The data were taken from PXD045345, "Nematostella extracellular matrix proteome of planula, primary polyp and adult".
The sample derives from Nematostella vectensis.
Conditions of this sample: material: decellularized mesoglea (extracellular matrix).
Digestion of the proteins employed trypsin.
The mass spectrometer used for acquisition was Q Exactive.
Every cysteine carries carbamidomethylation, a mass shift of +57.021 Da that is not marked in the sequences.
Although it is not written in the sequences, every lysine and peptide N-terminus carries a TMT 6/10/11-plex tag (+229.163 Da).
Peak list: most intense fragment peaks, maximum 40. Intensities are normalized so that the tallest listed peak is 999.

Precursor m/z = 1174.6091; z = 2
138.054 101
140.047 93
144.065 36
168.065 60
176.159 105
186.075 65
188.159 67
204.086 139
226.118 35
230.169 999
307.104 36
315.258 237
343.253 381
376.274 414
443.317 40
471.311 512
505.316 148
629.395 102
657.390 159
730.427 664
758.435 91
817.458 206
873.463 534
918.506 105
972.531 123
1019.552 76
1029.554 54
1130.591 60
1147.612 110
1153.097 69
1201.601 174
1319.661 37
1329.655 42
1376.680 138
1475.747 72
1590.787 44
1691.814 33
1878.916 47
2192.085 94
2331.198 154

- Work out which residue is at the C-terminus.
  K, lysine.

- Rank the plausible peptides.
  IQWTDVGGDQTTSPQEK
Match probability: 0.99

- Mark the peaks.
  cleaved tag 230.17, y4 730.43, b5 873.46, b2 471.31, y1 376.27, b1 343.25, a1 315.26, y5 817.46, b9 1201.60, b3 657.39, y2 505.32, y11 1376.68, b6 972.53, y8 1147.61, y6 918.51, a3 629.40, b4 758.44, y7 1019.55, y12 1475.75, y8-NH3 1130.59, b7 1029.55, y13 1590.79, b10 1329.66, a2 443.32, y10 1319.66, internal PQ 226.12, y14 1691.81